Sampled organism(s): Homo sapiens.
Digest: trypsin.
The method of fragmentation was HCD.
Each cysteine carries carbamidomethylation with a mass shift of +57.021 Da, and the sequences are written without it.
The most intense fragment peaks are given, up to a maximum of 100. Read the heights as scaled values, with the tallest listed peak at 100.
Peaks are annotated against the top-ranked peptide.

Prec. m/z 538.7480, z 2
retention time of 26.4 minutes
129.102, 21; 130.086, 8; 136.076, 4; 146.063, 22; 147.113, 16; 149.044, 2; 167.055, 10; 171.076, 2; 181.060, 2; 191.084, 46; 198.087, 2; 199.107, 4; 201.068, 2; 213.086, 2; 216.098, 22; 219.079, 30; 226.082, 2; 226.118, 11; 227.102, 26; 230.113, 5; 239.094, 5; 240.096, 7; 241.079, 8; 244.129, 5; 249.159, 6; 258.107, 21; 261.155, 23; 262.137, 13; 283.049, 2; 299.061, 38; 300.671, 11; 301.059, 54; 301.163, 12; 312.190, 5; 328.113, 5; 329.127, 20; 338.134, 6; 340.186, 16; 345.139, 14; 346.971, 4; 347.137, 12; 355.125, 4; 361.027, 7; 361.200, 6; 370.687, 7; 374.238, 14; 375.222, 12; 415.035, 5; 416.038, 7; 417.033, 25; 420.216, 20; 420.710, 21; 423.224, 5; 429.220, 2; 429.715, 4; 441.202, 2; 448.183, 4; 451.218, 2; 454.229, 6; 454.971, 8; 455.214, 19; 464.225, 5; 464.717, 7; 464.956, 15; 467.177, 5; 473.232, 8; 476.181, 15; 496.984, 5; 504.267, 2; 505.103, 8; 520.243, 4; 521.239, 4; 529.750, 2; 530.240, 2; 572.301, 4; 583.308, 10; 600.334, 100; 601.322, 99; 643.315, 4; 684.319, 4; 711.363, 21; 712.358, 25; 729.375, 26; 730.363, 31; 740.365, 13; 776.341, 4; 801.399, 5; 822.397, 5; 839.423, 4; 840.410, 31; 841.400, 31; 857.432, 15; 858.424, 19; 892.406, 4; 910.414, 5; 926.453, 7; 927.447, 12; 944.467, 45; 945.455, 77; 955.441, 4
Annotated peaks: [(147.11, "y1+ +K"), (262.14, "y2+ +N(+0.98)"), (375.22, "y3+ +I"), (504.27, "y4+ +E"), (601.32, "y5+ +P"), (301.16, "y5++"), (730.36, "y6+ +E"), (858.42, "y7+ +Q"), (429.72, "y7++"), (945.46, "y8+ +S"), (473.23, "y8++"), (219.08, "b2+ +MS"), (347.14, "b3+ +Q"), (476.18, "b4+ +E"), (129.10, "y1-H2O+"), (130.09, "y1-NH3+"), (244.13, "y2-H2O+"), (583.31, "y5-H2O+"), (712.36, "y6-H2O+"), (840.41, "y7-H2O+"), (841.40, "y7-NH3+"), (420.71, "y7-H2O++"), (927.45, "y8-H2O+"), (464.23, "y8-H2O++"), (464.72, "y8-NH3++"), (201.07, "b2-H2O+"), (329.13, "b3-H2O+"), (191.08, "a2+"), (448.18, "a4+"), (529.75, "precursor-H2O++"), (530.24, "precursor-NH3++"), (198.09, "internal SQ-H2O"), (199.11, "internal EP-CO"), (216.10, "internal SQ"), (227.10, "internal EP"), (230.11, "internal QE-CO"), (240.10, "internal QE-H2O"), (258.11, "internal QE"), (340.19, "internal PEI"), (345.14, "internal SQE"), (455.21, "internal PEIN(+0.98)")]
Putative peptide: MSQEPEIN(+0.98)K, probability 0.95 / MSQEPEINK via the M+1 peak, probability 0.05
Modifications: deamidation on N8; Theoretical neutral mass: 1075.4856 Da; Measured neutral mass: 1075.481 Da; Order not fixed by the main ion series: none